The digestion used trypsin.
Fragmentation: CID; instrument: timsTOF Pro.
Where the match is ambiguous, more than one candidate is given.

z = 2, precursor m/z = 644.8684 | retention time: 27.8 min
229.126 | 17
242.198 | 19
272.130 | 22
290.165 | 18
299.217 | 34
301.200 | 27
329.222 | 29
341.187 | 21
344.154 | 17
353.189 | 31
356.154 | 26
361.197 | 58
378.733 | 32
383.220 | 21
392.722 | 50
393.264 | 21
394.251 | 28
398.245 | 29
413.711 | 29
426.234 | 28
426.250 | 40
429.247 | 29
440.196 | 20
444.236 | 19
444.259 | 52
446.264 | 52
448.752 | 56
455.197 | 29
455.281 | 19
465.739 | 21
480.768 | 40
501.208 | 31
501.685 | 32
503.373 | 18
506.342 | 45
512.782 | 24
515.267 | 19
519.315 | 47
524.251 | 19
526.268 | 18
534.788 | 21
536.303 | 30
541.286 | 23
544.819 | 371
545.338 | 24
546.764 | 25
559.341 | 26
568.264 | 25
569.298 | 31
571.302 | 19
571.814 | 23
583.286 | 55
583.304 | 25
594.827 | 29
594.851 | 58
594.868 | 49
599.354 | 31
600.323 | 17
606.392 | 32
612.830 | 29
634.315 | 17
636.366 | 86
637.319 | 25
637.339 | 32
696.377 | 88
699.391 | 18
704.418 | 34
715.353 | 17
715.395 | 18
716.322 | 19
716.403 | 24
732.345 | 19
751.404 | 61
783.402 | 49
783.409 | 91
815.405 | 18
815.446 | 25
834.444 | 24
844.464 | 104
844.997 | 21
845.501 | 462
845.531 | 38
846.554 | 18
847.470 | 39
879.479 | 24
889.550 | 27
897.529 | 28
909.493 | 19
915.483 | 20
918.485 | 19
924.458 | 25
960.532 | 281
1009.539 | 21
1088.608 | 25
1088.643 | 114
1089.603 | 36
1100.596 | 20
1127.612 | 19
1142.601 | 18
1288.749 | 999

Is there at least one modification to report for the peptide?
None.

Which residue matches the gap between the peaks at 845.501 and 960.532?
Here the gap is 115.031, a match for aspartate (D) with its residue mass of 115.027.

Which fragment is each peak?
ion	m/z
y4	506.342
y7 +PNQ	845.501
y8 +D	960.532
y8^2+	480.768
y9 +K	1088.608
y9^2+	544.819
b3 +TVK	329.222
b4 +D	444.259
b7 +PNQ	783.402
b8^2+ +L	448.752
b10^2+ +FV	571.814
y9-17^2+	536.303
b4-18	426.234
b6-18	637.339
b8-17	879.479
precursor-17^2+	636.366
precursor	1288.749
KDP internal	341.187
DPNQ internal	455.197
PNQLF internal	600.323
PNQLFV internal	699.391

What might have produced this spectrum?
1) TVKDPNQLFVK, 99%

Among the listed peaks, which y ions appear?
y4, y7, y8 and y9.

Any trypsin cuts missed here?
1 in total, after K3.

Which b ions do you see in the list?
b3, b4, b7, b8 and b10.